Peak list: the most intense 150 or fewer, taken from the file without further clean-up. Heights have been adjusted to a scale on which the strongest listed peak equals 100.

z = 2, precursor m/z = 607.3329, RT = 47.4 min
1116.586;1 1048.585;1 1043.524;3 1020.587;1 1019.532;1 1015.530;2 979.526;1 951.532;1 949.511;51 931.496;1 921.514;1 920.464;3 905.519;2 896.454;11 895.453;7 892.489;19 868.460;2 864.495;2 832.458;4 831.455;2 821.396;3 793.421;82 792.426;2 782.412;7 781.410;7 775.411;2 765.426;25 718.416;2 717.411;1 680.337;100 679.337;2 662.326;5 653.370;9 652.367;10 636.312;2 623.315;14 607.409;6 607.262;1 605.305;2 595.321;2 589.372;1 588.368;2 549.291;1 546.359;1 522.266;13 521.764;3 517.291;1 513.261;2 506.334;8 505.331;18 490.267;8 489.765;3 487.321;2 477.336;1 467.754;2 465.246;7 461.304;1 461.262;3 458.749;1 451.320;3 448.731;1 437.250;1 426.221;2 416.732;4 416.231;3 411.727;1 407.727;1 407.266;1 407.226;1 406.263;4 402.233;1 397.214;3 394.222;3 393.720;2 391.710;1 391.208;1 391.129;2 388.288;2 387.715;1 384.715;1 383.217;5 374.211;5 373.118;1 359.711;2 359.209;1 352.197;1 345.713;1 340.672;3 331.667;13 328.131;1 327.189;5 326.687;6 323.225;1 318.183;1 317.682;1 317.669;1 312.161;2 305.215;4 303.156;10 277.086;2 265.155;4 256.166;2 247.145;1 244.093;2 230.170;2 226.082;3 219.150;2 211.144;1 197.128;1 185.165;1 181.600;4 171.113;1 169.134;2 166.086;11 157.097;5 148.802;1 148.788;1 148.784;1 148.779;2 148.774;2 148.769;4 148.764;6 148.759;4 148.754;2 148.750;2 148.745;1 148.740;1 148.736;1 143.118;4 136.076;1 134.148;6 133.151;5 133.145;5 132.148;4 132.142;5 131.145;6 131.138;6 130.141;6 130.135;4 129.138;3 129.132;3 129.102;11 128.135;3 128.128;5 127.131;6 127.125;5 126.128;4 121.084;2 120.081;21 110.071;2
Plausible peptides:
1) (tmtpro)-C(cam)GTGIVGVF (prob. 99%)
PTMs: a TMTpro tag on the N-terminus and carbamidomethylation on C1
Calculated monoisotopic mass: 1212.6497 Da
Mass error: +1.2 ppm
Share of listed intensity explained: 61%
Bonds covered: 8 of 8
Organism: Mus musculus
Cleavage: one end was not made by the enzyme
Order not shown by the fragments: none
Labelled peaks: {"680.337": "b4", "793.421": "b5", "949.511": "b7", "765.426": "a5", "120.081": "Imm-F", "892.489": "b6", "623.315": "b3", "522.266": "b2", "166.086": "y1", "129.102": "int(VG-CO)", "465.246": "b1", "131.138": "reporter ion", "134.148": "reporter ion", "131.145": "reporter ion", "127.131": "reporter ion", "130.141": "reporter ion", "157.097": "int(VG)", "132.142": "reporter ion", "133.145": "reporter ion", "133.151": "reporter ion", "662.326": "b4-H2O", "128.128": "reporter ion", "127.125": "reporter ion", "265.155": "y2", "132.148": "reporter ion", "126.128": "reporter ion", "305.215": "whole tag", "130.135": "reporter ion", "143.118": "int(GI-CO)", "128.135": "reporter ion", "129.138": "reporter ion", "129.132": "reporter ion", "605.305": "b3-H2O", "775.411": "b5-H2O", "256.166": "int(VGV)", "121.084": "Imm-F iso1", "864.495": "a6", "595.321": "a3", "921.514": "a7", "1020.587": "a8", "437.250": "a1", "247.145": "y2-H2O", "931.496": "b7-H2O", "1048.585": "b8", "171.113": "int(GI)"}

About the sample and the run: The material is from Mus musculus. Recorded for this sample: multiplex: pooled TMTpro-16plex channels of mixed experimental conditions. Protease for the digest: trypsin. Peptides were fragmented with HCD and the spectra were recorded on Orbitrap Eclipse.